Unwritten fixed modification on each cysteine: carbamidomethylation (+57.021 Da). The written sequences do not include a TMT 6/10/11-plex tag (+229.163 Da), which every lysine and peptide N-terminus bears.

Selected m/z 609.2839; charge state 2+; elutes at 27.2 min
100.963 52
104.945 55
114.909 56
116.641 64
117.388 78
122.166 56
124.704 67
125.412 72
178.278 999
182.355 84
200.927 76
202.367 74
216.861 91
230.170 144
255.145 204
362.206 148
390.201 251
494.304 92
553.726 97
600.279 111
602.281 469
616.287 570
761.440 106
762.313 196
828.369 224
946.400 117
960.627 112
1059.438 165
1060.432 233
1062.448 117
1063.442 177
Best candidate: CPDCPSPR - 95%
Modifications: only the fixed ones | Molecular formula: C46[13C]4H81N14[15N]O16S2 | Calculated monoisotopic mass: 1216.5532 Da | Mass error: +0.1 ppm | Explained intensity: 45% | Bonds covered: 4 of 7 | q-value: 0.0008 | Observed mass: 1216.553 Da | Stretches of unproven order: P2-D3, P5-S6, P7-R8
Fragment matches:
mz,ion
230.170,cleaved tag
255.145,y2-NH3
362.206,a1
390.201,b1
600.279,precursor-H2O++
602.281,b3
616.287,y5
762.313,b4
828.369,y7
946.400,b6

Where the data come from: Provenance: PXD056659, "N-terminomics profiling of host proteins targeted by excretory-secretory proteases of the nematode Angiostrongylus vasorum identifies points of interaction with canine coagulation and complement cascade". The study's record names Canis lupus familiaris and Angiostrongylus vasorum. The sample: material: serum; health: healthy; tmt channels: Angiostrongylus vasorum ESP-treated and PBS control, 5 dogs each; extract: post-polymer N-terminal peptides (TAILS). The sample was digested using trypsin. Setup: Orbitrap Fusion Lumos, HCD.